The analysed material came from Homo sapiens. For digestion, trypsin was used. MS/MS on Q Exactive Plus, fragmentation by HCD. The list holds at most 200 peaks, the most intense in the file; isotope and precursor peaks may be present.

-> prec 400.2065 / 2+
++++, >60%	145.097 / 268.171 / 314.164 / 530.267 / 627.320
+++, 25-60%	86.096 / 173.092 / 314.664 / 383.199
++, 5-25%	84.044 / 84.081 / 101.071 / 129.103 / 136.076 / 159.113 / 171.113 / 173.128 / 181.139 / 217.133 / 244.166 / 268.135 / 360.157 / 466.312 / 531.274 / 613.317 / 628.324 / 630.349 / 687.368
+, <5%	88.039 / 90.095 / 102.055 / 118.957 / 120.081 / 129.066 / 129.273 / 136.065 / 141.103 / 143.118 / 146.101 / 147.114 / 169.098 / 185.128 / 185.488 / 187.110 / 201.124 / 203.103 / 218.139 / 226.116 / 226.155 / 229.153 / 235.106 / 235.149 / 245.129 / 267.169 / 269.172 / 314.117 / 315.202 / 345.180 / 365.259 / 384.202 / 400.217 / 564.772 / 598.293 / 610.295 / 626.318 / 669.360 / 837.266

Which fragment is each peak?
181.139 y_1 +R[Label:13C(6)] | 268.171 y_2 +S | 383.199 y_3 +D | 530.267 y_4 +F | 627.320 y_5 +P | 314.164 y_5++ | 173.092 b_2 +TA | 610.295 y_5-NH3 | 145.097 a_2 | 141.103 internal AP-CO | 169.098 internal AP | 217.133 internal PF-CO | 245.129 internal PF | 360.157 internal PFD | 88.039 Imm-D | 120.081 Imm-F | 146.101 a_2 isotope | 218.139 internal PF-CO isotope | 269.172 y_2 isotope | 314.664 y_5++ isotope | 384.202 y_3 isotope | 531.274 y_4 isotope | 628.324 y_5 isotope

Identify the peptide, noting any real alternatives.
TAPFDSR[Label:13C(6)] 99%